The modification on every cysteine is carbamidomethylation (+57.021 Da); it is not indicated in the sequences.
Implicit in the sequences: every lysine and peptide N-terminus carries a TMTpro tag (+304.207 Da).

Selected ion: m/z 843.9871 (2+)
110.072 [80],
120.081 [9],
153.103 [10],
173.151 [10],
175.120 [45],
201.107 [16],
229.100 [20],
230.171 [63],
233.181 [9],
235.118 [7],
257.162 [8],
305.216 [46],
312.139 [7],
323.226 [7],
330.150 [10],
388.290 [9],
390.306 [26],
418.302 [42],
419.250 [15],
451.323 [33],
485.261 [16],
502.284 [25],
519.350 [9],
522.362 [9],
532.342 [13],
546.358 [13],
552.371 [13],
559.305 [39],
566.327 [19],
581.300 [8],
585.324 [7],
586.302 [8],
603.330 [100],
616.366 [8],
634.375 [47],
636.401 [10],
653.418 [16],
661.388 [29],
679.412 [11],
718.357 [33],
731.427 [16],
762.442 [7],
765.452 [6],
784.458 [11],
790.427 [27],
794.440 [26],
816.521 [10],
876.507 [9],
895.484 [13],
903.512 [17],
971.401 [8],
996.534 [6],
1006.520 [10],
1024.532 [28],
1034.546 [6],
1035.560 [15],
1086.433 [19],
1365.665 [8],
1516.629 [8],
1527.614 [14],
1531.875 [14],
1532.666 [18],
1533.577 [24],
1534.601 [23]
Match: LQDELMTTK, very high, 99%
Mods: only the fixed ones
Elemental formula: C61[13C]14H129N13[15N]4O23S
Precursor error: +4.6 ppm
Explained intensity: 23%
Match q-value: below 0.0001
Explained peaks:
451.323 y1
552.371 y2
653.418 y3
784.458 y4
418.302 b1
546.358 b2
661.388 b3
790.427 b4
903.512 b5
1034.546 b6
636.401 y3-NH3
390.306 a1
305.216 cleaved tag

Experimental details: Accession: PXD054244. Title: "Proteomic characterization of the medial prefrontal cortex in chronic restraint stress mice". The sample was sourced from Mus musculus. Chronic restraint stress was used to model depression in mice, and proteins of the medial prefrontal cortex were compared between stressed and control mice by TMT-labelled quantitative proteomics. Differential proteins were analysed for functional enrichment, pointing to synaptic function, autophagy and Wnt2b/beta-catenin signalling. Experimental condition: material: medial prefrontal cortex. For digestion, trypsin was used. The data come from Orbitrap Fusion Lumos.